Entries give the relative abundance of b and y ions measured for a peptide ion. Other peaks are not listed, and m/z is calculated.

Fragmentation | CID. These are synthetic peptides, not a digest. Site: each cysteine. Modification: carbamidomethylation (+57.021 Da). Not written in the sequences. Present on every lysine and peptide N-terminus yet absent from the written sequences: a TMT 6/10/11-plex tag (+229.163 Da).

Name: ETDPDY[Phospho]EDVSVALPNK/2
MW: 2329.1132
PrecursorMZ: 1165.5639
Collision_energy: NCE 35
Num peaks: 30
359.213 4 b1
376.276 8 y1
460.260 7 b2
490.319 3 y2
575.287 93 b3
586.348 3 y9^2
587.371 100 y3
672.340 1 b4
700.456 25 y4
771.493 31 y5
772.384 10 y11^2
787.367 26 b5
870.561 8 y6
957.593 24 y7
1030.397 4 b6
1056.661 33 y8
1171.688 3 y9
1274.466 31 b8
1300.731 4 y10
1373.535 20 b9
1460.567 2 b10
1543.761 18 y11
1559.635 4 b11
1630.672 23 b12
1658.788 6 y12
1743.756 49 b13
1755.840 58 y13
1870.867 3 y14
1954.852 3 b15
1971.915 3 y15

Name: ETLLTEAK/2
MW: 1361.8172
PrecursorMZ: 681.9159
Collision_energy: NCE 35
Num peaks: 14
359.213 44 b1
376.276 43 y1
447.313 94 y2
460.260 49 b2
573.345 100 b3
576.355 43 y3
677.403 30 y4
686.429 25 b4
787.476 34 b5
790.487 84 y5
903.571 39 y6
916.519 57 b6
987.556 29 b7
1004.619 76 y7

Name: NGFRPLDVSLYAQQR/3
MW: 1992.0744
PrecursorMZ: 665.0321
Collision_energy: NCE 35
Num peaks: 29
344.213 5 b1
352.706 21 b4^2
401.235 4 b2
431.236 3 y3
433.230 1 y7^2
457.774 4 b6^2
502.273 10 y4
515.288 100 b7^2
540.278 4 y9^2
548.303 9 b3
564.822 12 b8^2
596.820 1 y10^2
608.338 13 b9^2
645.346 18 y11^2
704.404 5 b4
723.397 3 y12^2
746.411 32 b11^2
778.421 9 y6
781.930 23 b12^2
796.931 3 y13^2
801.457 1 b5
825.442 10 y14^2
845.959 19 b13^2
865.453 18 y7
909.989 19 b14^2
964.521 57 y8
1029.568 3 b7
1079.548 5 y9
1289.685 9 y11

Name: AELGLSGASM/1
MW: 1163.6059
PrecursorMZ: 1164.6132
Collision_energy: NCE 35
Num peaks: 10
430.250 29 b2
543.334 27 b3
600.355 50 b4
713.440 60 b5
735.371 2 y8
800.472 47 b6
857.493 46 b7
864.413 2 y9
928.530 100 b8
1015.562 62 b9

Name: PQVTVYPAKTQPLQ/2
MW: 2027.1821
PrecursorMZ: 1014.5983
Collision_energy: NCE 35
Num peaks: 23
357.213 1 y3
455.282 9 b2
554.350 11 b3
637.869 4 y9^2
655.398 16 b4
721.942 16 b9^2
737.927 4 y11^2
754.466 27 b5
772.466 21 b10^2
836.495 100 b11^2
885.022 6 b12^2
917.529 35 b6
941.564 51 b13^2
943.577 5 y6
1085.619 3 b8
1111.667 30 y8
1274.731 24 y9
1373.799 4 y10
1442.877 4 b9
1474.847 12 y11
1543.925 2 b10
1573.915 2 y12
1671.983 4 b11

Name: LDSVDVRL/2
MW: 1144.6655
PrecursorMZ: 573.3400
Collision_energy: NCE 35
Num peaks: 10
343.254 1 b1
387.271 87 y3
458.281 9 b2
507.793 7 b7^2
545.313 2 b3
644.382 1 b4
688.399 5 y6
759.409 100 b5
803.426 1 y7
858.477 1 b6

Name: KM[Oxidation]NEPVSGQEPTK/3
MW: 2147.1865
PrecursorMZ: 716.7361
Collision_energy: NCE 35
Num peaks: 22
424.757 1 b3^2
444.753 3 y6^2
537.803 3 y8^2
574.376 100 y3
586.330 6 y9^2
587.428 16 b1
630.855 7 b7^2
650.851 1 y10^2
659.365 3 b8^2
703.419 8 y4
723.395 13 b9^2
734.464 1 b2
787.916 42 b10^2
831.477 4 y5
836.442 1 b11^2
848.506 1 b3
888.499 13 y6
975.531 17 y7
977.549 7 b4
1074.599 2 y8
1171.652 13 y9
1173.670 4 b6

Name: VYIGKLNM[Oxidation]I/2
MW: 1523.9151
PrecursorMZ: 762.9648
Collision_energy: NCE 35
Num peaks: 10
329.239 67 b1
492.302 67 b2
510.336 67 b5^2
566.878 67 b6^2
605.386 67 b3
623.900 100 b7^2
697.418 67 b8^2
920.544 67 y6
1132.749 67 b6
1196.691 67 y8

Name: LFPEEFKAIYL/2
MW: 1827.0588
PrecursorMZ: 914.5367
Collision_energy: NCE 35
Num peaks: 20
343.254 17 b1
490.323 27 b2
556.831 2 y7^2
621.353 1 y8^2
669.879 5 y9^2
675.397 23 b7^2
710.916 55 b8^2
716.418 6 b4
743.413 3 y10^2
767.458 100 b9^2
836.544 11 y5
845.461 9 b5
848.989 85 b10^2
983.613 7 y6
992.529 2 b6
1112.655 5 y7
1241.698 2 y8
1338.751 38 y9
1349.787 1 b7
1485.819 14 y10